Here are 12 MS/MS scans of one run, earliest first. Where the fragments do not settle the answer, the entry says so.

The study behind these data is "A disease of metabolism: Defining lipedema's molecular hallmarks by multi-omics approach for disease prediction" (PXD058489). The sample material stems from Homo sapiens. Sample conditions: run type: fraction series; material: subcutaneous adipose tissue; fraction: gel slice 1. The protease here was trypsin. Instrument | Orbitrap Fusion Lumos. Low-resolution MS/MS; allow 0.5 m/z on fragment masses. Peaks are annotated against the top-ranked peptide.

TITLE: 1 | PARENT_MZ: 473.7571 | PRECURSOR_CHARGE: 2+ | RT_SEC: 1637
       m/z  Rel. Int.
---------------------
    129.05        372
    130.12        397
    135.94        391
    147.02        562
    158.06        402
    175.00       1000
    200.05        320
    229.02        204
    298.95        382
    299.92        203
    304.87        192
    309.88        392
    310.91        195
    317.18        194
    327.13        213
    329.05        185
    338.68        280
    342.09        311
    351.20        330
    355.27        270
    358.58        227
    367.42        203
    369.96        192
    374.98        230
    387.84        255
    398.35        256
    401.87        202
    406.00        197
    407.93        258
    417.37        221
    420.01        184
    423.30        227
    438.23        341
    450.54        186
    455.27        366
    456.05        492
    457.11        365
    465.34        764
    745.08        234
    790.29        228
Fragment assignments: 175.00 (y1), 790.29 (y7), 398.35 (b3), 351.20 (b6 2+), 229.02 (y2-NH3), 129.05 (a1)
Plausible peptides:
  RLQSESAR: highly likely, 95%
Measured neutral mass: 945.500 Da

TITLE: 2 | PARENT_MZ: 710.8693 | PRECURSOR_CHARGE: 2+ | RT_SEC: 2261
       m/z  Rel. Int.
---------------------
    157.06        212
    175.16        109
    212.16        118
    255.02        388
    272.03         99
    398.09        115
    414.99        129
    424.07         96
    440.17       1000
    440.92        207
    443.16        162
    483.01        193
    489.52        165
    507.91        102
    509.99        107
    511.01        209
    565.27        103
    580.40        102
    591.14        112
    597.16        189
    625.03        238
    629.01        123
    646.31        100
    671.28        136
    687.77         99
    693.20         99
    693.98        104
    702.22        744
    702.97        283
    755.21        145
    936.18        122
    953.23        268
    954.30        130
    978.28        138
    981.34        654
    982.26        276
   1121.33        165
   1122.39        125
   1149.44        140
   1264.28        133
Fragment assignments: 272.03 (y2), 440.17 (y4), 398.09 (y8 2+), 978.28 (y10), 597.16 (y13 2+), 443.16 (b5), 755.21 (b9), 981.34 (b11), 1149.44 (b13), 157.06 (y1-H2O), 255.02 (y2-NH3), 702.22 (p-H2O 2+), 982.26 (b11 isotope)
Plausible peptides:
  RASGAPSAGPEPAPR: almost certain, 99%
Measured neutral mass: 1419.724 Da

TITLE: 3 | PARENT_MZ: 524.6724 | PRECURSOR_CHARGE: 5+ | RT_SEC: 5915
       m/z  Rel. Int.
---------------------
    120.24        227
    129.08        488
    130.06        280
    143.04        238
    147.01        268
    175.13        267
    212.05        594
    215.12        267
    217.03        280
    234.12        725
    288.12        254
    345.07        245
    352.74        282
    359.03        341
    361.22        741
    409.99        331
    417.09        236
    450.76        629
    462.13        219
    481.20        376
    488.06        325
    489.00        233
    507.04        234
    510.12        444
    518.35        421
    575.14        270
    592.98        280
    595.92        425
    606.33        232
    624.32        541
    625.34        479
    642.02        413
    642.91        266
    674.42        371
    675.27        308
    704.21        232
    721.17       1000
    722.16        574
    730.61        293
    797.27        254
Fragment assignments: 147.01 (y1), 234.12 (y2), 510.12 (y4), 624.32 (y5), 721.17 (y6), 361.22 (y6 2+), 674.42 (b11 2+), 595.92 (b15 3+), 129.08 (y1-H2O), 217.03 (y2-NH3), 345.07 (y3-H2O), 606.33 (y5-H2O), 704.21 (b18 3+ or y6-NH3), 722.16 (y6 isotope)
Plausible peptides:
  M(ox)NNKPLFLHHVIMHGIPNFESK: more likely than not, 70%
  MNNKPLFLHHVIM(ox)HGIPNFESK: less likely, 20%
Same sequence; the site is what is uncertain.
Measured neutral mass: 2618.326 Da

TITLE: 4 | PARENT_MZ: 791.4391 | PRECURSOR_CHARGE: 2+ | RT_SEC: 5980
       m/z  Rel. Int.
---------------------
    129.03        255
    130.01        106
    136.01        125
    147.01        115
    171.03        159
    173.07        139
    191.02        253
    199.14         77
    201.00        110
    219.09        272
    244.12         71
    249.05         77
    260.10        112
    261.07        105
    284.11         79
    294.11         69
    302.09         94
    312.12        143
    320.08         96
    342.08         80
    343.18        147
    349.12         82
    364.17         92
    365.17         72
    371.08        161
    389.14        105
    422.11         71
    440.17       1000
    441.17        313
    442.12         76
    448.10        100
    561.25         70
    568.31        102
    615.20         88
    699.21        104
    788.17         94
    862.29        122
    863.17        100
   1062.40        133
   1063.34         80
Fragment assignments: 147.01 (y1), 343.18 (y3), 440.17 (y4), 568.31 (y5), 699.21 (y6), 862.29 (y7), 1062.40 (y9), 219.09 (b2), 320.08 (b3), 129.03 (y1-H2O), 422.11 (y4-H2O), 201.00 (b2-H2O), 302.09 (b3-H2O), 389.14 (b4-H2O), 191.02 (a2), 136.01 (immonium Y), 441.17 (y4 isotope), 1063.34 (y9 isotope)
Plausible peptides:
  AFTSLSLYMKPPVK: almost certain, 99%
Measured neutral mass: 1580.864 Da

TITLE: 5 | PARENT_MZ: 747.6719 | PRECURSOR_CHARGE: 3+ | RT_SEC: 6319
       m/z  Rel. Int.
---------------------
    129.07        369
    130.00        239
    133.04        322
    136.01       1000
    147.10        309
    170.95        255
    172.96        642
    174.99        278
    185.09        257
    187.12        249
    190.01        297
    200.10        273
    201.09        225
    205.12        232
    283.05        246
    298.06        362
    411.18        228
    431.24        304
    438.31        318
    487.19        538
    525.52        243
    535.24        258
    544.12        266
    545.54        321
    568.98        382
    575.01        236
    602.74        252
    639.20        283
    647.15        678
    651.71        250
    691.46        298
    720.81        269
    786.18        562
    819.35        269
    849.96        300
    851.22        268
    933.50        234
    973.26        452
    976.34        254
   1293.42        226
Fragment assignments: 133.04 (y1), 190.01 (y2), 438.31 (b4), 973.26 (b9), 487.19 (b9 2+), 568.98 (b10 2+), 647.15 (b12 2+), 720.81 (b13 2+), 283.05 (b3-H2O), 819.35 (b15-NH3 2+ or b15-H2O 2+), 136.01 (immonium Y)
Plausible peptides:
  GRSHLSGYDYVGFTNSYFGN: highly likely, 90%
Measured neutral mass: 2239.994 Da

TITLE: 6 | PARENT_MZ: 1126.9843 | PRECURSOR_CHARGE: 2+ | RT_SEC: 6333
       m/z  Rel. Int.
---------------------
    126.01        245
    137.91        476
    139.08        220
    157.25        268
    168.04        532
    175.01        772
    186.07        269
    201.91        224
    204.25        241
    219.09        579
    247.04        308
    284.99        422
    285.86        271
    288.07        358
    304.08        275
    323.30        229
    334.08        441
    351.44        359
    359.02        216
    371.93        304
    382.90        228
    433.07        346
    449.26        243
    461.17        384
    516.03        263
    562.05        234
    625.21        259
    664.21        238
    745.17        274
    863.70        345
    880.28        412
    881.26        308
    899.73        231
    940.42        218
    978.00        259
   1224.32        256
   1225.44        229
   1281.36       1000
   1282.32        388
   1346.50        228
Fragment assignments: 175.01 (y1), 288.07 (y2), 745.17 (y5), 247.04 (b2), 304.08 (b3), 433.07 (b4), 664.21 (y11-H2O 2+), 562.05 (b5-H2O), 219.09 (a2), 880.28 (a8)
Plausible peptides:
  DMGEM(ox)VTQGQTDAQYM(ox)FLR: highly likely, 90%
Measured neutral mass: 2251.954 Da

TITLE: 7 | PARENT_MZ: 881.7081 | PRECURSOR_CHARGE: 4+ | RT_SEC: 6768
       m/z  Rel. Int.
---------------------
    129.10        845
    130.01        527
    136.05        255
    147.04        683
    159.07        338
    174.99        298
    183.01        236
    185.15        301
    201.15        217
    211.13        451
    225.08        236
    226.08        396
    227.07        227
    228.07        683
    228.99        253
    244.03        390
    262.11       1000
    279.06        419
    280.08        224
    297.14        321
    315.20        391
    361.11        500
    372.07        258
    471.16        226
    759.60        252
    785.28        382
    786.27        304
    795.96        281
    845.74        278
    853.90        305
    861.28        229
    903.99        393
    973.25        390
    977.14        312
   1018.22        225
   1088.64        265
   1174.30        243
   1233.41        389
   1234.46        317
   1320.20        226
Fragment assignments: 147.04 (y1), 262.11 (y2), 361.11 (y3), 1233.41 (y10), 853.90 (y15 2+), 903.99 (y16 2+), 977.14 (y17 2+), 1174.30 (y21 2+), 228.07 (b2), 315.20 (b3), 785.28 (b7), 129.10 (y1-H2O), 244.03 (y2-H2O), 136.05 (immonium Y)
Plausible peptides:
  VQSVDKQYNDGLSHFVISSVSPTRYELIVDK: highly likely, 90%
Measured neutral mass: 3522.803 Da

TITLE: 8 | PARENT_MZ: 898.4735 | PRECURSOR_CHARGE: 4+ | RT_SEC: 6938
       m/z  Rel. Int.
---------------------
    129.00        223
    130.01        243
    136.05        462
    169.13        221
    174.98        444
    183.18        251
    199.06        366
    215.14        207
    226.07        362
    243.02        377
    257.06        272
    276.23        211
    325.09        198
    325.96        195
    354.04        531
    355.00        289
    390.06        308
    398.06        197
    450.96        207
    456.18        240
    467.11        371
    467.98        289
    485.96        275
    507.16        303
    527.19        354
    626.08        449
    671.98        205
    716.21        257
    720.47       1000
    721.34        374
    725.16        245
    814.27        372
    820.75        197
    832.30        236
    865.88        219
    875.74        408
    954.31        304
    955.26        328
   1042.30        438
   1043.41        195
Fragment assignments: 174.98 (y1), 390.06 (y4), 527.19 (y5), 626.08 (y6), 725.16 (y7), 954.31 (y9), 671.98 (y13 2+), 720.47 (y14 2+), 243.02 (b2), 832.30 (b7), 1042.30 (b9), 814.27 (b7-H2O), 1043.41 (b9 isotope)
Plausible peptides:
  LEGEFKQPIPASSMPQQIGIPTSSLTQVVHSAGR: highly likely, 90%
Measured neutral mass: 3589.865 Da

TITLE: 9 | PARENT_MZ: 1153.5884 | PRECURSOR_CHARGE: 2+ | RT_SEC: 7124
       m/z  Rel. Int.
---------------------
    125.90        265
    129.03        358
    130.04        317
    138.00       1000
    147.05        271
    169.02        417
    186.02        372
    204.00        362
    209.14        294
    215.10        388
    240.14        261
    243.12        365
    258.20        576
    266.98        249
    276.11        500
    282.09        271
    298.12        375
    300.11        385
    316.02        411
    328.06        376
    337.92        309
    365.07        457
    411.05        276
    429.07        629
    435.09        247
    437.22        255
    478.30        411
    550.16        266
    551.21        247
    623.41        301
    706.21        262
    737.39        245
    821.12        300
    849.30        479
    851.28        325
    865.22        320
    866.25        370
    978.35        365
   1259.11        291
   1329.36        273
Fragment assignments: 147.05 (y1), 276.11 (y2), 478.30 (y4), 706.21 (y6), 243.12 (b2), 300.11 (b3), 429.07 (b4), 849.30 (b8), 978.35 (b9), 129.03 (y1-H2O), 282.09 (b3-H2O), 411.05 (b4-H2O), 623.41 (b6-H2O), 215.10 (a2)
Plausible peptides:
  LEGELVAHEPAIQNVLDMAEK: highly likely, 90%
Measured neutral mass: 2305.162 Da

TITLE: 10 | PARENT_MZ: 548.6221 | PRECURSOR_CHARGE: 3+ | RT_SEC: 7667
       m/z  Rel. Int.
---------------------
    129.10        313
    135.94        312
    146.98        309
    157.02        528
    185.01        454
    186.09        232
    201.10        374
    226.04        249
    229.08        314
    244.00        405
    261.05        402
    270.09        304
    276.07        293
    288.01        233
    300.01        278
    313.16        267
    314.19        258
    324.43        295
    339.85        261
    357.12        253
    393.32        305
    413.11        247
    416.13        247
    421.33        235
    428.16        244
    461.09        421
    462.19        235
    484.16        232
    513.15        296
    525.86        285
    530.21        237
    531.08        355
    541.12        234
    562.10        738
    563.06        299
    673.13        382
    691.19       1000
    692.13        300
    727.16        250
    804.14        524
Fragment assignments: 146.98 (y1), 276.07 (y2), 461.09 (y4), 562.10 (y5), 691.19 (y6), 804.14 (y7), 185.01 (b2), 313.16 (b3), 428.16 (b4), 541.12 (b5), 727.16 (b7), 157.02 (a2), 513.15 (a5), 563.06 (y5 isotope), 692.13 (y6 isotope)
Plausible peptides:
  ALQDLADLLETGQEK: almost certain, 99%
Measured neutral mass: 1642.844 Da

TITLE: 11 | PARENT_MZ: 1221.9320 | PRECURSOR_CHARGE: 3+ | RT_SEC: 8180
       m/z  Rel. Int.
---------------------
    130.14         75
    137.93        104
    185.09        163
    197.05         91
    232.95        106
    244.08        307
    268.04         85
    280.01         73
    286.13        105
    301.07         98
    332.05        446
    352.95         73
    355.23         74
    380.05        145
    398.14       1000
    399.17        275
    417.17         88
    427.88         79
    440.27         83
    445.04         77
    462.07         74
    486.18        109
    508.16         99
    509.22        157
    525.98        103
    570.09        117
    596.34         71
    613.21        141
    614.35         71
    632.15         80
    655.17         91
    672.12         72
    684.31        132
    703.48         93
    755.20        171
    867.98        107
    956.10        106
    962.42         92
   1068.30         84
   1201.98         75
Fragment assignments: 244.08 (y2), 301.07 (y3), 398.14 (y4), 613.21 (y6), 684.31 (y7), 755.20 (y8), 185.09 (b2), 332.05 (b3), 445.04 (b4), 380.05 (y4-H2O), 508.16 (y5-H2O), 509.22 (y5-NH3), 596.34 (y6-NH3), 417.17 (a4), 399.17 (y4 isotope), 614.35 (y6 isotope)
Plausible peptides:
  LAM(ox)LQNELEGLGDIFHPMNAEEQAQLAASQPGPK: highly likely, 85%
  LAMLQNELEGLGDIFHPM(ox)NAEEQAQLAASQPGPK: less likely, 5%
Same sequence; the site is what is uncertain.
Measured neutral mass: 3662.774 Da

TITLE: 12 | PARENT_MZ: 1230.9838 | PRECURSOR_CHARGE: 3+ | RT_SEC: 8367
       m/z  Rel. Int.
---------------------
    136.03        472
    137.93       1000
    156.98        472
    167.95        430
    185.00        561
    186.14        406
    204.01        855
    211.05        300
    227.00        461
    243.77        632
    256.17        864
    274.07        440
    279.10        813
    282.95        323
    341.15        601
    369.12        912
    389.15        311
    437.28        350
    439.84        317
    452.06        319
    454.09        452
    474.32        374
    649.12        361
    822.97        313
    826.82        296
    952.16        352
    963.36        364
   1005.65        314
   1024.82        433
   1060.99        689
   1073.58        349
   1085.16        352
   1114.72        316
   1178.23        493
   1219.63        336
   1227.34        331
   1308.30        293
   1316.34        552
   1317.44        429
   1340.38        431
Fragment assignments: 1219.63 (y11), 185.00 (b2), 256.17 (b3), 369.12 (b4), 963.36 (b10), 156.98 (a2)
Plausible peptides:
  ALALLGVLPDGDSSLEDQALPVTVPTGASEEQLEKK: about even, 60%
Measured neutral mass: 3689.930 Da